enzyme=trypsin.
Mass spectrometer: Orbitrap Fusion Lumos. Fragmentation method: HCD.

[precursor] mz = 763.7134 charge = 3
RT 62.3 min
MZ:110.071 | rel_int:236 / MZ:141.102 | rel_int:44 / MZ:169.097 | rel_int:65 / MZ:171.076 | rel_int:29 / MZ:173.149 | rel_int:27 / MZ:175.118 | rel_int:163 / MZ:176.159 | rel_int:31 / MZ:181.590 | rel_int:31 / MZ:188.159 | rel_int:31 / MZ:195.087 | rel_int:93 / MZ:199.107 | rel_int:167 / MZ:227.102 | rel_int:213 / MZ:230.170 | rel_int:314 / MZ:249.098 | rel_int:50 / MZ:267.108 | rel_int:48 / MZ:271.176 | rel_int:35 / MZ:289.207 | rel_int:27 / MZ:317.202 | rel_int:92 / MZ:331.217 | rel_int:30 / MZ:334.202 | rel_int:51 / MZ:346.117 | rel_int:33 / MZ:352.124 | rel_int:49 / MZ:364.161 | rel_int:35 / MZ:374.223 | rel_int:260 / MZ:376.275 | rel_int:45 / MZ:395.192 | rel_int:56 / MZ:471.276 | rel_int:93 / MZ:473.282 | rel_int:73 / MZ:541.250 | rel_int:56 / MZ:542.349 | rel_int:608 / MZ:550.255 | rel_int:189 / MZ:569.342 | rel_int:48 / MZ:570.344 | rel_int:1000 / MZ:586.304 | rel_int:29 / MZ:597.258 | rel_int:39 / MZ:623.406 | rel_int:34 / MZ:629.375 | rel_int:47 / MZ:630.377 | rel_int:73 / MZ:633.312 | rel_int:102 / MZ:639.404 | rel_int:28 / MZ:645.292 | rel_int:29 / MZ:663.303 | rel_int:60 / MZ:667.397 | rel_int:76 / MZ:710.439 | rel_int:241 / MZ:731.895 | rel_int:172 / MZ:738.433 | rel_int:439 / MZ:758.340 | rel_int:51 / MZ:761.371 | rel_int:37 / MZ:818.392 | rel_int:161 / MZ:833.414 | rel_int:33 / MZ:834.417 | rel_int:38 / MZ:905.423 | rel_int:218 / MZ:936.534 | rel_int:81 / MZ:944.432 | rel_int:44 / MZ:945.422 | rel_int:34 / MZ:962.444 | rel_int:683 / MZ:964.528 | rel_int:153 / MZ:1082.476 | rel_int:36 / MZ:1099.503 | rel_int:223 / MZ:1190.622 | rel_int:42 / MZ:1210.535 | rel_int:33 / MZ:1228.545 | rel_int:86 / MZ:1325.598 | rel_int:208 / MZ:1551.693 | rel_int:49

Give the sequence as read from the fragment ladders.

Precursor m/z = 763.7134, charge = 3+, neutral mass = 2288.118 Da.

y ladder from the C-terminus, baseline water + proton = 19.018:
y1 175.118: +156.100 = R
y ion 473.282: +298.164 = a stretch that the mass alone does not identify
y ion 633.312: +160.030 = C(+57.02)
y ion 761.371: +128.059 = Q
y ion 818.392: +57.021 = G
y ion 905.423: +87.031 = S
y ion 962.444: +57.021 = G
y ion 1099.503: +137.059 = H
y ion 1228.545: +129.042 = E
y ion 1325.598: +97.053 = P
y ion 1551.693: +226.095 = a gap consistent with E + P
Step from the last y ion to MH+: 737.43 = a stretch that the mass alone does not identify

From a start of one proton (1.007), the b ions read from the N-terminal end:
b1 317.202: +316.195 = S with the terminal +229.16
b2 374.223: +57.021 = G
b3 471.276: +97.053 = P
b4 570.344: +99.068 = V
b5 667.397: +97.053 = P
b6 738.433: +71.036 = A
b8 964.528: +226.095 = a gap consistent with E + P
b10 1190.622: +226.094 = a gap consistent with E + P

Together the steps give (+229.16)-SGPVPA[gap 226.095]PEHGSGQC(+57.02)[gap 298.164]R, with each open stretch written as its mass.

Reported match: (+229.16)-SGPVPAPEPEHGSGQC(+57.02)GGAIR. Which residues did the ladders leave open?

Gap 226.095 -> PE (226.095)
Gap 298.164 -> GGAI (298.164)
Calculated mass 2288.117 Da; observed 2288.118 Da.

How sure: secure
Assignments:
b4: 570.344
y10: 962.444
a4: 542.349
b6: 738.433
whole tag: 230.170
b2: 374.223
a6: 710.439
imm(H): 110.071
y11: 1099.503
y9: 905.423
int. PE: 227.102
y13: 1325.598
y11^2+: 550.255
int. PE-28: 199.107
y1: 175.118
y8: 818.392
b8: 964.528
y6: 633.312
int. HG: 195.087
b3: 471.276
b1: 317.202
y12: 1228.545
a8: 936.534
b5: 667.397
y5: 473.282
int. PA: 169.097
y13^2+: 663.303
y11-18^2+: 541.250
int. PAPE: 395.192
int. EH-18: 249.098
y15: 1551.693
int. EH: 267.108
int. PA-28: 141.102
y10-18: 944.432
b10: 1190.622
y7: 761.371
y11-17: 1082.476
int. PEH: 364.161
y2-17: 271.176
y10-17: 945.422
int. GQC(+57.02): 346.117
y12-18: 1210.535
a5: 639.404
a1: 289.207